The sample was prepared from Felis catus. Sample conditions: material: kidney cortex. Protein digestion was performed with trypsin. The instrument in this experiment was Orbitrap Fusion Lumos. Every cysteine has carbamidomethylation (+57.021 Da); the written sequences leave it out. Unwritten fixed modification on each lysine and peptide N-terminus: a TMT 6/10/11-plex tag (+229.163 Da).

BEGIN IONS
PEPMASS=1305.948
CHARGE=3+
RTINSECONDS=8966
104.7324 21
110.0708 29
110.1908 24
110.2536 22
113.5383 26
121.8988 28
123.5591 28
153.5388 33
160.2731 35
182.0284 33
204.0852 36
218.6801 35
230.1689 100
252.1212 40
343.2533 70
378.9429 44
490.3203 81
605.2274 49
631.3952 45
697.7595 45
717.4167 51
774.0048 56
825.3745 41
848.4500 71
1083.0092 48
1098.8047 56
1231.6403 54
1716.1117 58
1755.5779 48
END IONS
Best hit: LFPEGLDQTDMHGDSEYNIM[+15.9949]FGPDICGPGTK
How sure: doubtful, 30%
Competing matches: LFPEGLDQTDM[+15.9949]HGDSEYNIMFGPDICGPGTK - doubtful, 30%
The site of the modification is ambiguous.
Marked peaks for the leading candidate: 230.1689 is tag ion, 490.3203 is b2, 848.4500 is y6, 343.2533 is b1, 631.3952 is y4, 110.0708 is immonium H